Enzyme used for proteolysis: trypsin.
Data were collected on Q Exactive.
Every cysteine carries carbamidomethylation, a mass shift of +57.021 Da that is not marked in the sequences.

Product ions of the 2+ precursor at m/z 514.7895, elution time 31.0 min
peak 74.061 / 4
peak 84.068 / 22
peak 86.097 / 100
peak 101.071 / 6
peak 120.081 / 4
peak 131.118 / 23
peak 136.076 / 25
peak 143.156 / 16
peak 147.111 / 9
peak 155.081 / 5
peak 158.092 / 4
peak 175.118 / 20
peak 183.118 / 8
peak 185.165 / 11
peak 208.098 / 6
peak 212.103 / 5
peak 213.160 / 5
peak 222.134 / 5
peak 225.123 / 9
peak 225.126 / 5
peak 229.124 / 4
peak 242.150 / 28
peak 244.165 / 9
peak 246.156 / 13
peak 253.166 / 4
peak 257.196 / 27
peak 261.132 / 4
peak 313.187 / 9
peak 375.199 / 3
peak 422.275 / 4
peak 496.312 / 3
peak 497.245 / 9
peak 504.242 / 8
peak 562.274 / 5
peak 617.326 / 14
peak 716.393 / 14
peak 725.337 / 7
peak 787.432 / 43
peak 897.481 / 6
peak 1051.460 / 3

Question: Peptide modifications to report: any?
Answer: No, none.

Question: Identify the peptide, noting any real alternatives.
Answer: LQAVIEEAR
Estimated probability: 99%

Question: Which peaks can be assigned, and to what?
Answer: 86.097 = imm(L/I), 101.071 = imm(Q), 158.092 = y1-NH3, 175.118 = y1, 185.165 = internal-VI-CO, 213.160 = internal-VI, 225.123 = b2-NH3, 242.150 = b2, 246.156 = y2, 313.187 = b3, 375.199 = y3, 504.242 = y4, 617.326 = y5, 716.393 = y6, 787.432 = y7, 897.481 = y8-H2O

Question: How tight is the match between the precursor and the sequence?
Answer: With a calculated m/z of 514.7904, the error comes to -1.7 ppm.

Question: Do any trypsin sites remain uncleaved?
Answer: Zero.

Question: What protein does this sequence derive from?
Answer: Signal recognition particle subunit SRP68 (LOC112292791, A0A7I4F5L7, Physcomitrium patens), residues 271 to 279.

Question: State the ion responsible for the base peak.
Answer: The peak at m/z 86.097 is imm(L/I): the immonium ion of leucine or isoleucine.